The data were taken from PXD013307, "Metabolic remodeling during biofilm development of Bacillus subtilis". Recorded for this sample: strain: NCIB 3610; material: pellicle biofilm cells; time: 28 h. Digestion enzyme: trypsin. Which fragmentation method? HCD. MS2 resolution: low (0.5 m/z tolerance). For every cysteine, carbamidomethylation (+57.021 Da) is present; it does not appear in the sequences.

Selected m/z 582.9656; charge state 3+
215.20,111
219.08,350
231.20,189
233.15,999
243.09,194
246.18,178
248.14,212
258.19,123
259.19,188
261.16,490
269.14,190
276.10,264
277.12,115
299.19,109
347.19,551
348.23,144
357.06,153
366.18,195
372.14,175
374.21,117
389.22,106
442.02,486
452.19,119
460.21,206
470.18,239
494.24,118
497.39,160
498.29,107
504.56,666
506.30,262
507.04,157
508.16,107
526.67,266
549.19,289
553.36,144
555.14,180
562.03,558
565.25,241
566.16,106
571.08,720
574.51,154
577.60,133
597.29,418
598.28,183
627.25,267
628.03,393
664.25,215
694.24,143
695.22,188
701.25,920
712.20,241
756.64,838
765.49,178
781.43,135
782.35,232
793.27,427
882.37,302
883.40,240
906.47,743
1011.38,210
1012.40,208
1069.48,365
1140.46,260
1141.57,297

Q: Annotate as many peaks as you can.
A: 219.08 -> b2, 246.18 -> y2, 276.10 -> y7 3+, 299.19 -> y5 2+, 347.19 -> y3, 442.02 -> y8 2+, 460.21 -> y4, 494.24 -> b4, 497.39 -> y9-H2O 2+, 506.30 -> y9 2+, 571.08 -> y10 2+, 597.29 -> y5, 598.28 -> y5 isotope, 627.25 -> y11 2+, 701.25 -> b12 2+ or y12 2+, 712.20 -> y6, 882.37 -> y8, 1011.38 -> y9, 1140.46 -> y10

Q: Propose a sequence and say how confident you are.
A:
1) AFQFIEEGLDHITAR (confident)